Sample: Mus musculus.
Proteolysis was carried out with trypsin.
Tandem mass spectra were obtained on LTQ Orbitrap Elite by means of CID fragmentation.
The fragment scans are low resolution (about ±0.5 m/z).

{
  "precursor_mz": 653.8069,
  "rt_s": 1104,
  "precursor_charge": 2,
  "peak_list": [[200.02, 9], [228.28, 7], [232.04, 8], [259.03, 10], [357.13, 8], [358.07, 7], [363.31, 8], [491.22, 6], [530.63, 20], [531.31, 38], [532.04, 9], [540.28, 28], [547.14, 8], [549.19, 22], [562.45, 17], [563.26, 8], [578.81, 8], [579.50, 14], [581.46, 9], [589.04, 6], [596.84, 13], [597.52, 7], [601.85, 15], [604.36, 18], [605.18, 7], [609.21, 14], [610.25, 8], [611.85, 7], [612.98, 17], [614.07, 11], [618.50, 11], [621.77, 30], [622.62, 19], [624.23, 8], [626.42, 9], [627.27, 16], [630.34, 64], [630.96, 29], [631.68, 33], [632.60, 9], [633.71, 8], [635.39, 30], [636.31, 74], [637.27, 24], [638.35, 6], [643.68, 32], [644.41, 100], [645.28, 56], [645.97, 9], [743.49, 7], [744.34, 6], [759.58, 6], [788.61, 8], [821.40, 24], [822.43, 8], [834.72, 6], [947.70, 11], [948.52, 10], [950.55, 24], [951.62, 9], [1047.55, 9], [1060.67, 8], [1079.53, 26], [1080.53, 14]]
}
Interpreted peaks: y2 +GR 232.04, y5 +GME 549.19, y6 +S 636.31, y7 +K(cam) 821.40, y8 +E 950.55, y9 +E 1079.53, y9++ 540.28, y10++ +I 596.84, b2 +NI 228.28, b3 +E 357.13, a9 1047.55, y9-H2O++ or y5-H2O 531.31, precursor-H2O++ 644.41, y6 isotope 637.27, y7 isotope 822.43, y8 isotope 951.62, y9 isotope 1080.53
Hits:
#1 NIEEK(cam)SGMEGR	70%
#2 something unlisted	30%